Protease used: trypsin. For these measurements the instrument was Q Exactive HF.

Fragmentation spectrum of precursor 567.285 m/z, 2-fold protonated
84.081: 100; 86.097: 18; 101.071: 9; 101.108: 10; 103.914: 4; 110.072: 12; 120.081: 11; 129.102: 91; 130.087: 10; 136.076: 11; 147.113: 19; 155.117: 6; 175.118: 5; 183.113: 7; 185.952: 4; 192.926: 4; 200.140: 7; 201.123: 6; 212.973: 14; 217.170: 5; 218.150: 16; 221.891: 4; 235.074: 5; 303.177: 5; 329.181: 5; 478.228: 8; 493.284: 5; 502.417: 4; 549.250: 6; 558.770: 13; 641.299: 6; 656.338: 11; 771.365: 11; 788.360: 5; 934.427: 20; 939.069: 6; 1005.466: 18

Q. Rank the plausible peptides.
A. KAYDYFQAK 99%

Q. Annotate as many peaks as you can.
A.
mz,ion
84.081,Imm-K-NH3
101.071,Imm-Q
101.108,a(1)
120.081,Imm-F
129.102,y(1)-H2O
130.087,y(1)-NH3
136.076,Imm-Y
147.113,y(1)
183.113,b(2)-NH3
200.140,b(2)
201.123,y(2)-NH3
218.150,y(2)
329.181,y(3)-NH3
478.228,b(4)
558.770,parent-NH3 2+
641.299,b(5)
656.338,y(5)
771.365,y(6)
788.360,b(6)
934.427,y(7)
1005.466,y(8)

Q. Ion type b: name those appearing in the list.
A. b2, b4, b5 and b6.

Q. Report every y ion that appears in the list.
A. y1, y2, y5, y6, y7 and y8.

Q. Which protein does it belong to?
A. Na(+)/H(+) exchange regulatory cofactor NHE-RF3 (PDZK1, Q3T0X8), residues 457 to 465.